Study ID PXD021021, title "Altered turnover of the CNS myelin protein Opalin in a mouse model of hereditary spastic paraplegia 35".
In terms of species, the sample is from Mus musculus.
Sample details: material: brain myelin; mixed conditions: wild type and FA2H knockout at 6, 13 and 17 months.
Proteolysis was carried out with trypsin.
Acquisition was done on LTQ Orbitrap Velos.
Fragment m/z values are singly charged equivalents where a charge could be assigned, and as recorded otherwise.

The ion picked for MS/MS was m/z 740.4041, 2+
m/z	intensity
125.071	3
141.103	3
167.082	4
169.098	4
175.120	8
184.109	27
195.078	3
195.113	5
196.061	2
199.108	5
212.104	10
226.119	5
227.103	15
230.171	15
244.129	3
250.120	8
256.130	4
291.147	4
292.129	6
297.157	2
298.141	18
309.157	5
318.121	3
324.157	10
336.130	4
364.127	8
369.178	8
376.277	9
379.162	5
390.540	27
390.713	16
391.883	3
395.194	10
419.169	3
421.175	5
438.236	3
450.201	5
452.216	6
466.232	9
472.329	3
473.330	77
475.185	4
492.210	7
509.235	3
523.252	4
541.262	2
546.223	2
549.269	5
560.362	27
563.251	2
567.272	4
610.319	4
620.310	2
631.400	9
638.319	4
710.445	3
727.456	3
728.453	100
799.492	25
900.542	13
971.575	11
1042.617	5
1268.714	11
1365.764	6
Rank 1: NPPEAATAPASPK(+229.16)
P(correct): 99%
Mods: a TMT 6/10/11-plex tag on K13
Elemental formula: C62[13C]4H107N16[15N]O21
Monoisotopic mass: 1478.7932 Da
Precursor mass error: +0.3 ppm
Cleavages seen: 12 of 12
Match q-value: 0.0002
Species: Mus musculus
Stretches of unproven order: none
Assigned peaks: 141.103 -> int. AP-CO; 169.098 -> int. AP; 184.109 -> a2; 195.078 -> b2-NH3; 195.113 -> int. PP; 199.108 -> int. PE-CO; 212.104 -> b2; 226.119 -> int. AAT-H2O; 227.103 -> int. PE; 230.171 -> intact tag; 244.129 -> int. AAT; 256.130 -> int. PAS; 291.147 -> b3-H2O; 292.129 -> b3-NH3; 298.141 -> int. PEA; 309.157 -> b3; 324.157 -> int. PPE; 369.178 -> int. PEAA; 376.277 -> y1; 395.194 -> int. PPEA; 421.175 -> b4-NH3; 466.232 -> int. PPEAA; 473.330 -> y2; 492.210 -> b5-NH3; 509.235 -> b5; 541.262 -> int. PEAATA; 560.362 -> y3; 563.251 -> b6-NH3; 631.400 -> y4; 710.445 -> y5-H2O; 728.453 -> y5; 799.492 -> y6; 900.542 -> y7; 971.575 -> y8; 1042.617 -> y9; 1268.714 -> y11; 1365.764 -> y12